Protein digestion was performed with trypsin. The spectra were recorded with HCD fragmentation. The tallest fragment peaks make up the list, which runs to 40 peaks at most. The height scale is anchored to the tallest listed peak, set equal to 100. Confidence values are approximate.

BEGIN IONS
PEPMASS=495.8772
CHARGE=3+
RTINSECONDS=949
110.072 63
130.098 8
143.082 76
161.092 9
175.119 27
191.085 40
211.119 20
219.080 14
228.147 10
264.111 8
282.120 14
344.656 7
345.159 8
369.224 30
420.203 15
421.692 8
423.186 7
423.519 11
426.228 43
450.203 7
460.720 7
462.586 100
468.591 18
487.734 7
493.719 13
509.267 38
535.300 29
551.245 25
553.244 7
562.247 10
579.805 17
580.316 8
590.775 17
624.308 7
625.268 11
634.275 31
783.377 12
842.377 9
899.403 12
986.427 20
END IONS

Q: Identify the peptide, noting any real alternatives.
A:
#1 SMSGHSGPGHMMNR (99%)

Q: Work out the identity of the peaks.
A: H immonium 110.07, y1 175.12, a2 191.09, b2 219.08, internal SGH-H2O 264.11, internal SGH 282.12, y5^2 344.66, y3 420.20, y7^2 421.69, y12^3 423.19, y12^3+i 423.52, y8^2 450.20, y9^2 493.72, y4 551.25, y10-H2O^2 553.24, y10^2 562.25, y12-H2O^2 625.27, y12^2 634.28, y7 842.38, y8 899.40, y9 986.43